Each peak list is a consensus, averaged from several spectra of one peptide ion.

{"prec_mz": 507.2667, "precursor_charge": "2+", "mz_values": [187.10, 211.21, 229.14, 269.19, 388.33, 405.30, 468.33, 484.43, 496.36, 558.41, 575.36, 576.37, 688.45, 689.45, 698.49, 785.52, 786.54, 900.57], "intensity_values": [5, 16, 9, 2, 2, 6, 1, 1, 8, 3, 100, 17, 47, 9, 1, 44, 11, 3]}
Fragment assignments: 211.21 b2-H2O, 229.14 b2, 388.33 y3-NH3, 405.30 y3, 496.36 b5, 558.41 y5-NH3, 575.36 y5, 576.37 y5 13C, 688.45 y6, 689.45 y6 13C, 785.52 y7, 786.54 y7 13C, 900.57 y8
First choice: LDPLGLDDR
Estimated probability: 99%
Elemental formula: C43H72N12O16 | Intensity explained: 96% | Residues whose order the peaks leave open: D7-R9

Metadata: Source species: Zea mays. Fragmentation mode: HCD. Expect fragment mass errors of up to 0.5 m/z.